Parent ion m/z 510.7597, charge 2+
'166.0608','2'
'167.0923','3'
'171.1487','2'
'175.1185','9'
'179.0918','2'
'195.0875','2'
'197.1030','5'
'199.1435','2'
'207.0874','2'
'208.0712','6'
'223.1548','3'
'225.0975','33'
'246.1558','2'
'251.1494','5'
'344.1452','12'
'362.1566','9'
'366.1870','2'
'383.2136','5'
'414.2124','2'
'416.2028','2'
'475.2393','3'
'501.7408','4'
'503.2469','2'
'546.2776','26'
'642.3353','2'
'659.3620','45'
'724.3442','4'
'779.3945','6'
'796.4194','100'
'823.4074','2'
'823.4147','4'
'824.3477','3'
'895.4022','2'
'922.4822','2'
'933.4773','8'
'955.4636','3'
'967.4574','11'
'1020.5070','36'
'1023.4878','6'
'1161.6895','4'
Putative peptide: SHHLYHAR
Estimated probability: 99%
Theoretical neutral mass: 1019.5049 Da
Error: -0.1 ppm
Share of listed intensity explained: 83%
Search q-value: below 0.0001
Protein's organism: Homo sapiens
Neutral mass: 1019.505 Da
Order taken from the database: none
Ions assigned:
- y6, 796.42
- y5, 659.36
- p, 1020.51
- b2, 225.10
- y4, 546.28
- b3-H2O, 344.15
- b3, 362.16
- y1, 175.12
- y7, 933.48
- y6-NH3, 779.39
- y3, 383.21
- internal HL, 251.15
- a2, 197.10
- b4, 475.24
- internal HL-CO, 223.15
- y3-NH3, 366.19
- y5-NH3, 642.34
- b2-H2O, 207.09
- internal HLY, 414.21
- y2, 246.16

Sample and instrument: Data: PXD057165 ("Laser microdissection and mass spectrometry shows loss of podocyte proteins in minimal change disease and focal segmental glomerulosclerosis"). Sample: Homo sapiens. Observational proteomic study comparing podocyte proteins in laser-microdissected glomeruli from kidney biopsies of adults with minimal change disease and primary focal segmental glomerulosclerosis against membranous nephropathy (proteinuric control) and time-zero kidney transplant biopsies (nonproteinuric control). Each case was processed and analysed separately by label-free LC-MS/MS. Recorded for this sample: material: kidney glomeruli (laser-microdissected, FFPE biopsy); clinical group: membranous nephropathy. The digestion used trypsin. Spectra from Q Exactive.